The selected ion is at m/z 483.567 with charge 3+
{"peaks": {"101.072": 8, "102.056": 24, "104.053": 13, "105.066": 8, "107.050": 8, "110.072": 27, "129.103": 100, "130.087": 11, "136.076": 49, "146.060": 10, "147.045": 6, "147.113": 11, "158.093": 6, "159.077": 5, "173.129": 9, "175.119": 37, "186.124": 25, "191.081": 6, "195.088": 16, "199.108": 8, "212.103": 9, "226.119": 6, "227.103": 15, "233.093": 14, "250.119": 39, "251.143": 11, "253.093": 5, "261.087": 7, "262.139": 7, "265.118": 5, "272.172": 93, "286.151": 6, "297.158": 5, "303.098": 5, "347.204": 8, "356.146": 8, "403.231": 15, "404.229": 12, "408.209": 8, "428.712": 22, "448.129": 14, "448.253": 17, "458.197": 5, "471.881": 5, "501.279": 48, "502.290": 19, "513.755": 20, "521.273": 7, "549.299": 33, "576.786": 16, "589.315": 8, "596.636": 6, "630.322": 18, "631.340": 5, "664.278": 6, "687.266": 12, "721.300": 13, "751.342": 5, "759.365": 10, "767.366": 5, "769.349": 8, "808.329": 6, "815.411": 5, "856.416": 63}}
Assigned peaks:
175.119  y1 +R
347.204  y3 +TA
448.253  y4 +T
549.299  y5 +T
767.366  y7 +SM
769.349  b7
158.093  y1-NH3
751.342  b7-H2O
101.072  imm(Q)
104.053  imm(M)
110.072  imm(H)
Best match: LTDHSQSMTTTAR (confidence 95%)
Elemental formula: C57H97N19O23S | Monoisotopic mass: 1447.6725 Da | Explained intensity: 16% | Backbone bonds with an ion: 6 of 12 | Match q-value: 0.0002
Apparently also in the isolation window: NYEGKPEEPTQR/3 at m/z 483.23, with y3 404.229, y4 501.279, y5 630.322, y6 759.365, y7 856.416

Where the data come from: Enzyme: trypsin. Fragmentation type: HCD.